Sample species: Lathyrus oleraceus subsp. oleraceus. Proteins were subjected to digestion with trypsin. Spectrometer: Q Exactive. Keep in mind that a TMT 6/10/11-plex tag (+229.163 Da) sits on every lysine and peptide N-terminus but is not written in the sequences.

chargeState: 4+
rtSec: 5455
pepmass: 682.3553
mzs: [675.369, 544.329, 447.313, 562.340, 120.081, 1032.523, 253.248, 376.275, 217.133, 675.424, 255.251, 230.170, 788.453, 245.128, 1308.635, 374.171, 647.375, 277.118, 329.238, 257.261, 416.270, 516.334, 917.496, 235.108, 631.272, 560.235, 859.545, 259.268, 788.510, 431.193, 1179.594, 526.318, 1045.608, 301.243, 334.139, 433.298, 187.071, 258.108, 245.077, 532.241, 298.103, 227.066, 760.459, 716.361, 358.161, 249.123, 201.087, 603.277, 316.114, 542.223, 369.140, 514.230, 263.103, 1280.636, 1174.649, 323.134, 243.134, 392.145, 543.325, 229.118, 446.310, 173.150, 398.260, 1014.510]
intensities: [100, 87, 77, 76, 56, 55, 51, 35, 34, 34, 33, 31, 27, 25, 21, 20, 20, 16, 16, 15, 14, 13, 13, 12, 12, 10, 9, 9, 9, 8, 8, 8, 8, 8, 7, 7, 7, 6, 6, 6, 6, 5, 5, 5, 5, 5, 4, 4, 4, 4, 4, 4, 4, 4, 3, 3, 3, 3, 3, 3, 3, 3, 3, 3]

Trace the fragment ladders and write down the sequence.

Given a precursor m/z of 682.3553 and a charge of 4+, the neutral mass equals 2725.392 Da.

From a start of water plus a proton (19.018), the y ions read from the C-terminal end:
y1 376.275: +357.257 = K(+229.16)
y2 447.313: +71.038 = A
y3 562.340: +115.027 = D
y4 675.424: +113.084 = L/I
y5 788.510: +113.086 = L/I
y6 859.545: +71.035 = A
y? 1045.608: +186.063 = maybe W, or A + D, or E + G; order not shown
y? 1174.649: +129.041 = E
Remaining mass between the last y ion and MH+: 1551.75 = an open gap

Reading from the N-terminal end, the b series starts at a proton (1.007):
b1 329.238: +328.231 = V with the terminal +229.16
b2 416.270: +87.032 = S
b3 544.329: +128.059 = Q
b4 675.369: +131.040 = M
b5 788.453: +113.084 = L/I
b6 917.496: +129.043 = E
b7 1032.523: +115.027 = D
b8 1179.594: +147.071 = F
b9 1308.635: +129.041 = E

Given the precursor mass, the b ion at 1308.635 and the y ion at 1174.649 break bonds that are 244.12 apart: maybe F + P, or L/I + M; order not shown

From these steps alone: VSQMLEDFE(244.12 Da)E(186.063 Da)ALLDAK. Any L could be I.

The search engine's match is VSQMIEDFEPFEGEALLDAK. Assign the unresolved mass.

244.12 = PF (calculated 244.121)
186.063 = GE (calculated 186.064)
Total: 2725.393 Da calculated, 2725.392 Da from the precursor.

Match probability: 0.99
What each peak is: 120.081 is Imm-F, 187.071 is EG internal, 201.087 is EA internal, 217.133 is PF-CO internal, 227.066 is ED-H2O internal, 229.118 is LD internal, 230.170 is tag ion, 235.108 is DF-CO internal, 243.134 is IE internal, 245.077 is ED internal, 245.128 is PF internal, 249.123 is FE-CO internal, 258.108 is GEA internal, 263.103 is DF internal, 277.118 is FE internal, 298.103 is EGE-H2O internal, 301.243 is a1+, 316.114 is EGE internal, 329.238 is b1+, 334.139 is FEG internal, 358.161 is IED internal, 374.171 is FEP internal, 376.275 is y1+, 392.145 is EDF internal, 398.260 is b2-H2O+, 416.270 is b2+, 431.193 is PFEG internal, 447.313 is y2+, 516.334 is a3+, 526.318 is b3-H2O+, 544.329 is b3+, 560.235 is PFEGE internal, 562.340 is y3+, 631.272 is PFEGEA internal, 647.375 is a4+, 675.369 is b4+, 675.424 is y4+, 760.459 is a5+, 788.453 is b5+, 788.510 is y5+, 859.545 is y6+, 917.496 is b6+, 1014.510 is b7-H2O+, 1032.523 is b7+, 1045.608 is y8+, 1174.649 is y9+, 1179.594 is b8+, 1280.636 is a9+, 1308.635 is b9+